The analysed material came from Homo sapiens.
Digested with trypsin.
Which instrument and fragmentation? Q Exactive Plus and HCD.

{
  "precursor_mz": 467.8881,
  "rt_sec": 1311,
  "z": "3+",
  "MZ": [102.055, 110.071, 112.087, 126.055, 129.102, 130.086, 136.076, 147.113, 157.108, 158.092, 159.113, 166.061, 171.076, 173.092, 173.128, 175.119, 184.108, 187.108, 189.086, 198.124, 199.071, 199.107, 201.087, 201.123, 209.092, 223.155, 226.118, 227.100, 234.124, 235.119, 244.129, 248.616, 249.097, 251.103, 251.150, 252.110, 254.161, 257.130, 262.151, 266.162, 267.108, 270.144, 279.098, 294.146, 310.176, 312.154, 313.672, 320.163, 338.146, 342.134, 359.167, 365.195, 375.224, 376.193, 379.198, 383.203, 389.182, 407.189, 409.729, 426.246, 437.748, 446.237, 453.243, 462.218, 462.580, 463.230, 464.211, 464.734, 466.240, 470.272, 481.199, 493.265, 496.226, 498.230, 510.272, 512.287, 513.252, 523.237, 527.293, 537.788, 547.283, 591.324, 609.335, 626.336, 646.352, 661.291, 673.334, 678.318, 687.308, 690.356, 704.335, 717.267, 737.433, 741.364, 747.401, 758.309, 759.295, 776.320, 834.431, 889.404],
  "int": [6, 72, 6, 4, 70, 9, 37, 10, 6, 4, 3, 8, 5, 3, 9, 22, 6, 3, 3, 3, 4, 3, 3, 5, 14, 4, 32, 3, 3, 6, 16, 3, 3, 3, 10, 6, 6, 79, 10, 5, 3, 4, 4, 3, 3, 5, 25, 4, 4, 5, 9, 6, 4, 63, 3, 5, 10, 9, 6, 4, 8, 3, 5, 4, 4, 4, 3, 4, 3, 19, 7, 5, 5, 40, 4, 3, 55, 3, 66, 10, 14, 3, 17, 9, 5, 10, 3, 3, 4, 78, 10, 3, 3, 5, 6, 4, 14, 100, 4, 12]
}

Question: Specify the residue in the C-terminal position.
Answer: It is arginine (R).

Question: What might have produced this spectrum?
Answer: RPEDYDIHNSR
Probability: 0.99

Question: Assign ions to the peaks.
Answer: 776.320 is b6, 257.130 is y4^2, 110.071 is H immonium, 376.193 is y3, 513.252 is y4, 498.230 is b4, 136.076 is Y immonium, 313.672 is y5^2, 175.119 is y1, 209.092 is int PE-H2O, 759.295 is b6-NH3, 889.404 is b7, 661.291 is b5, 251.150 is int IH, 262.151 is y2, 626.336 is y5, 359.167 is y3-NH3, 481.199 is b4-NH3, 102.055 is E immonium, 365.195 is b3-H2O, 252.110 is int HN, 112.087 is R-NH3 immonium, 254.161 is b2, 157.108 is y1-H2O, 383.203 is b3, 741.364 is y6, 496.226 is y4-NH3, 223.155 is int IH-CO, 158.092 is y1-NH3, 758.309 is b6-H2O, 279.098 is int DY, 227.100 is int PE, 251.103 is int DY-CO, 199.107 is int PE-CO, 248.616 is y4-NH3^2
Likely interfering peptide: VSTVTSPSR (2+, m/z 467.25): 187.108 is b2, 446.237 is y4, 547.283 is y5, 646.352 is y6, 747.401 is y7, 834.431 is y8